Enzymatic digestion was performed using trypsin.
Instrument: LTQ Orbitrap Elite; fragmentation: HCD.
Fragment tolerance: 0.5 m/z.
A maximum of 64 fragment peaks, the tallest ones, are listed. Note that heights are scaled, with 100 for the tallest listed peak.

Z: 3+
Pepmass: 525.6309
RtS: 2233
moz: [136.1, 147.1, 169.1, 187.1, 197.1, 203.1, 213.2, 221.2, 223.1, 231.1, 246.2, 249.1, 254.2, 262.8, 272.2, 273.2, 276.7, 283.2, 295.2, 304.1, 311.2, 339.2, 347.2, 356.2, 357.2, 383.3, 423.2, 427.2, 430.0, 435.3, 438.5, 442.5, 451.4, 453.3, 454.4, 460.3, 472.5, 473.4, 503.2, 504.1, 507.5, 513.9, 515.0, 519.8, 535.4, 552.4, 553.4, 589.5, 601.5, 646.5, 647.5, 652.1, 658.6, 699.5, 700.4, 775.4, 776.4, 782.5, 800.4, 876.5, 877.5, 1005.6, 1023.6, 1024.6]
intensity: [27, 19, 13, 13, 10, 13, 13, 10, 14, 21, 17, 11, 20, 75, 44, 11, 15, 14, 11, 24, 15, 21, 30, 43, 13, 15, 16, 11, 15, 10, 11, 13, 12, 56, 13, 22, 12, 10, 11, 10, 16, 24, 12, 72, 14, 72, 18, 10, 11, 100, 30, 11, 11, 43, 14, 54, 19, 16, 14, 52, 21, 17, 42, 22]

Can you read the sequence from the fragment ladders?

The uncharged mass of the precursor at m/z 525.6309 (3+) is 1573.871 Da.

From a start of water plus a proton (19.018), the y ions read from the C-terminal end:
y1 147.1: +128.1 = K/Q
y2 246.2: +99.1 = V
y3 347.2: +101.0 = T
y4 460.3: +113.1 = L/I
y5 589.5: +129.2 = E
y6 646.5: +57.0 = G
y7 775.4: +128.9 = E
y8 876.5: +101.1 = T
y9 1023.6: +147.1 = F
From the end of the y ladder to the whole peptide (MH+): 551.3 = residues not identified by this step

b ions in order from the N-terminus, measured from a proton (1.007):
b? 356.2: +355.2 = residues not identified by this step
b? 453.3: +97.1 = P
b? 552.4: +99.1 = V
b? 699.5: +147.1 = F
b? 800.4: +100.9 = T

Partial sequence: <355.2>PVFTEGELTV(K/Q). Leu and Ile weigh the same, so both are written L.

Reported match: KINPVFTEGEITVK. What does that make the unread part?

KIN accounts for the 355.2 gap (calc. 355.222).
Total: 1573.872 Da calculated, 1573.871 Da from the precursor.

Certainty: 0.99
Peak labels: [(147.1, "y1"), (246.2, "y2"), (276.7, "b5(2+)"), (295.2, "y5(2+)"), (339.2, "b3-NH3"), (347.2, "y3"), (356.2, "b3"), (357.2, "b3 isotope"), (435.3, "b4-H2O"), (453.3, "b4"), (454.4, "b4 isotope"), (460.3, "y4"), (519.8, "p-H2O(3+)"), (552.4, "b5"), (553.4, "b5 isotope"), (589.5, "y5"), (646.5, "y6"), (647.5, "y6 isotope"), (699.5, "b6"), (700.4, "b6 isotope"), (775.4, "y7"), (776.4, "y7 isotope"), (800.4, "b7"), (876.5, "y8"), (877.5, "y8 isotope"), (1023.6, "y9"), (1024.6, "y9 isotope")]